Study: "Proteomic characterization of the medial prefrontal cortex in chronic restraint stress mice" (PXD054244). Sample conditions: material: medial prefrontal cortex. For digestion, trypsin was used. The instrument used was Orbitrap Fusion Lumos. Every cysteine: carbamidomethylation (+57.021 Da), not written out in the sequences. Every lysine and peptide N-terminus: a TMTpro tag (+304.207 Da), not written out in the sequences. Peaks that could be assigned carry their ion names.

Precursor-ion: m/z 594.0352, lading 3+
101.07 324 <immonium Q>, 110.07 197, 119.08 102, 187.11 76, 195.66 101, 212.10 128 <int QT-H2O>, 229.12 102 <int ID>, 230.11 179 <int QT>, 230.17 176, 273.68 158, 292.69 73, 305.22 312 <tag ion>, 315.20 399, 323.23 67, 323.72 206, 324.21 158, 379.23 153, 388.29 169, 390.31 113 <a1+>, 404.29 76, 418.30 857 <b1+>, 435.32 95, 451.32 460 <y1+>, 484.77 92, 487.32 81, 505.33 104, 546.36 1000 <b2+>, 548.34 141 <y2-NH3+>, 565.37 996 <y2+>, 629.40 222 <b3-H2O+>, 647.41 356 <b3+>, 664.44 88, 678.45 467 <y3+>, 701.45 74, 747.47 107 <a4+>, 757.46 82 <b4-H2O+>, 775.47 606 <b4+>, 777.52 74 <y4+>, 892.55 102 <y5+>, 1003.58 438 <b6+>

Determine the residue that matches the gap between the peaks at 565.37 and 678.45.
Delta = 113.08; match: leucine or isoleucine (L/I) (residue mass 113.08).

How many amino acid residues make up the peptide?
10 residues long.

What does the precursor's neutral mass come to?
1779.084 Da, found by subtracting 1.00728 from the m/z and multiplying the difference by 3.

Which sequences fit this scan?
IQTQIDVINK, almost certain, 99%

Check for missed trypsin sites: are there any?
None were missed.

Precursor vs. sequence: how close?
The m/z calculates to 594.0323, so the error is +4.8 ppm.

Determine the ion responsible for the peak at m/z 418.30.
That peak, m/z 418.30, is b1+: the first residue (I), charge 1+.